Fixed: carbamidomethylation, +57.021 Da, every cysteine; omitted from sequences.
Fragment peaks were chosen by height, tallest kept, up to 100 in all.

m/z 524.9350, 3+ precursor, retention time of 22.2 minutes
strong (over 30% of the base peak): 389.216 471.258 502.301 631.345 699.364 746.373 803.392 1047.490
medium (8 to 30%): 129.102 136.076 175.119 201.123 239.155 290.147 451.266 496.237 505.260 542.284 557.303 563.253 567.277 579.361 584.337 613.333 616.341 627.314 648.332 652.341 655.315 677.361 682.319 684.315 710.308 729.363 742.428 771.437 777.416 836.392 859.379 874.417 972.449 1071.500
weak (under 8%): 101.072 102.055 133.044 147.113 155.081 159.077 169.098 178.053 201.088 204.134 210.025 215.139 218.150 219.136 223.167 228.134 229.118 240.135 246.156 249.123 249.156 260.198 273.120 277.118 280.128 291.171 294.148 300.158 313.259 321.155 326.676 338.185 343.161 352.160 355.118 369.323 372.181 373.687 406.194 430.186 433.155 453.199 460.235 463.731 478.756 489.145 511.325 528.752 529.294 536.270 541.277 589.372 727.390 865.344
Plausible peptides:
* KAGVDIDAGDELVDR, probability 99%
From protein: Phosphoribosylformylglycinamidine cyclo-ligase (CHLRE_07g318750v5, A8I6R4)
Position in protein: 55-69
Taxon: Chlamydomonas reinhardtii
Neutral mass: 1571.783 Da
Residues whose order the peaks leave open: K1-D5
Interpreted peaks:
102.055 imm(E)
175.119 y1
201.123 internal-DI-CO
228.134 internal-AGV
229.118 internal-DI
240.135 b3-NH3
273.120 y2-NH3
290.147 y2
300.158 internal-IDA
343.161 internal-AGVD
373.687 y6(2+)
389.216 y3
471.258 b5
502.301 y4
584.337 b6
613.333 y5-H2O
631.345 y5
699.364 b7
746.373 y6
803.392 y7
1071.500 b11

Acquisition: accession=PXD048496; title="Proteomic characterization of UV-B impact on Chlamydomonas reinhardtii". Sampled organism(s): Chlamydomonas reinhardtii. Experimental condition: material: cells, membrane-enriched pellet; treatment: control (UV-B blocked); time: 16 h; medium: High Salt Medium. For digestion, trypsin was used. The mass spectrometer used for acquisition was Q Exactive HF.